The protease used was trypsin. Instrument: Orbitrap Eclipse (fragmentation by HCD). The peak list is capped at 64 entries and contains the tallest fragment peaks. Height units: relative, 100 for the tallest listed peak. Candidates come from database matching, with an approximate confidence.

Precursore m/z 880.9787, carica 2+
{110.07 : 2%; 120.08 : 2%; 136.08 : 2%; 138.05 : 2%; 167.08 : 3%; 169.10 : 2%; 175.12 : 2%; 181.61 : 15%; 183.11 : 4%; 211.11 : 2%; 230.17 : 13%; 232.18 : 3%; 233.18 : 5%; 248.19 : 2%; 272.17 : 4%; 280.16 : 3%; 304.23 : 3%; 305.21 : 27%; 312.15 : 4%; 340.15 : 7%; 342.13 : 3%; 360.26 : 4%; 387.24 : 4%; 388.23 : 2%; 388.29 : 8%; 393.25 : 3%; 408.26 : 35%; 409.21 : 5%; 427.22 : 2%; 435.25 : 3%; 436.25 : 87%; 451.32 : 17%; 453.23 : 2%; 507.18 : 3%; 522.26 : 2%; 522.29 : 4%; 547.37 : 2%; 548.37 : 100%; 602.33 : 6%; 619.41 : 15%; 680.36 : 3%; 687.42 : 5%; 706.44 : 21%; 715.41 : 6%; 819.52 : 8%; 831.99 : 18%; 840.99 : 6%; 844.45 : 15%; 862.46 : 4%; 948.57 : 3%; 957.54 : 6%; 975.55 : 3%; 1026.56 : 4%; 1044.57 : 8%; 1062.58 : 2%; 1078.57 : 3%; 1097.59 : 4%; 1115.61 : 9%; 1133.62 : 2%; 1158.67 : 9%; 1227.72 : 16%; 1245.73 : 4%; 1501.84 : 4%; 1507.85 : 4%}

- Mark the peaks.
  - y1, 451.32
- y2, 548.37
- y3, 619.41
- y4, 706.44
- y5, 819.52
- y6, 948.57
- b1, 436.25
- y9-98, 1227.72
- b3-98, 602.33
- b4-98, 715.41
- b5-98, 844.45
- b6-98, 957.54
- b7-98, 1044.57
- b8-98, 1115.61
- a1, 408.26
- precursor-98^2, 831.99
- internal AP, 169.10
- internal PS(ph)LE, 507.18
- cleaved tag, 305.21

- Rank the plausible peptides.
  (tmtpro)-MPS(ph)LEISAPK(tmtpro) (prob. 0.99)

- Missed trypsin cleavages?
  No, none.

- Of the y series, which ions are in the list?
  y1, y2, y3, y4, y5 and y6.

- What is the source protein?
  Neuroblast differentiation-associated protein AHNAK (AHNAK, Q09666), residues 4906 to 4915.